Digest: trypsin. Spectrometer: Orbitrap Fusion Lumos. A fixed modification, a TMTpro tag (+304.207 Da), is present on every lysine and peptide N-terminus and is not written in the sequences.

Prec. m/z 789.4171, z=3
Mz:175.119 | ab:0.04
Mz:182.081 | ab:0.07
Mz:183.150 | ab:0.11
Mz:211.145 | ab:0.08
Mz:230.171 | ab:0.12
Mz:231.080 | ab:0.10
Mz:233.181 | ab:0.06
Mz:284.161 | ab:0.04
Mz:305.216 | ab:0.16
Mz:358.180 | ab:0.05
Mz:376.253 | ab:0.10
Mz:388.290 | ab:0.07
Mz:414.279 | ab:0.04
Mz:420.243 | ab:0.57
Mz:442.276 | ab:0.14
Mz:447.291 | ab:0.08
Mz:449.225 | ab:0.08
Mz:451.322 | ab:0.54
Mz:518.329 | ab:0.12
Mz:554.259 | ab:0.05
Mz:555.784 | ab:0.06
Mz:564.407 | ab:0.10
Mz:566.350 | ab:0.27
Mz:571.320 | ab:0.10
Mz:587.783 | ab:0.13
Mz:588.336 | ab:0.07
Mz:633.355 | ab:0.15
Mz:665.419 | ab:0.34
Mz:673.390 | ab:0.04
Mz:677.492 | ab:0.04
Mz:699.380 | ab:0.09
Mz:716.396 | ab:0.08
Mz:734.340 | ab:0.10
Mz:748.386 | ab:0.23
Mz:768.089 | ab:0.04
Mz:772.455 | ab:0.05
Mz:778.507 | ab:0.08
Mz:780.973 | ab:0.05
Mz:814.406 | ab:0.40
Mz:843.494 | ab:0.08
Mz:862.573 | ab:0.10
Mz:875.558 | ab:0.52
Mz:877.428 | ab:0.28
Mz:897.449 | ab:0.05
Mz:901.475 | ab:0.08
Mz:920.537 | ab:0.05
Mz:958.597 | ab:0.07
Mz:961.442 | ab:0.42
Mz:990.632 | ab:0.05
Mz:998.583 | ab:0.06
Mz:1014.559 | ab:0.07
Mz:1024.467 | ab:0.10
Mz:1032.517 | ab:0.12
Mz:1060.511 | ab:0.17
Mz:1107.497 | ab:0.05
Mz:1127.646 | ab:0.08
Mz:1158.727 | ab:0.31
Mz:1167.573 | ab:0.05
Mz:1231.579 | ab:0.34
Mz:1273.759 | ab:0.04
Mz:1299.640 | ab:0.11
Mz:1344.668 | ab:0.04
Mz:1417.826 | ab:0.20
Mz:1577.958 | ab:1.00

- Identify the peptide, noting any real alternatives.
  HEQDM[Oxidation]VNGIM[Oxidation]PIVDK (0.99)

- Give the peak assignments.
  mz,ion
451.322,y1 +K
566.350,y2 +D
665.419,y3 +V
778.507,y4 +I
875.558,y5 +P
442.276,b1 +H
571.320,b2 +E
699.380,b3 +Q
814.406,b4 +D
961.442,b5 +M[Oxidation]
1060.511,b6 +V
587.783,b7++ +N
1231.579,b8 +G
1344.668,b9 +I
958.597,y6-CH4SO
588.336,y8-NH3++
897.449,b5-CH4SO
1167.573,b8-CH4SO
414.279,a1
1032.517,a6
768.089,precursor-CH4SO+++
358.180,IM[Oxidation]P internal
305.216,whole tag

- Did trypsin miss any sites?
  The peptide contains none.

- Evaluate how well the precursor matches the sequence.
  The expected m/z is 789.4162, making the error +1.2 ppm.

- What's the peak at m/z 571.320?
  That's b2 at m/z 571.320, in other words the first 2 residues (HE), charge 1+.

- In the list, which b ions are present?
  b1, b2, b3, b4, b5, b6, b7, b8 and b9.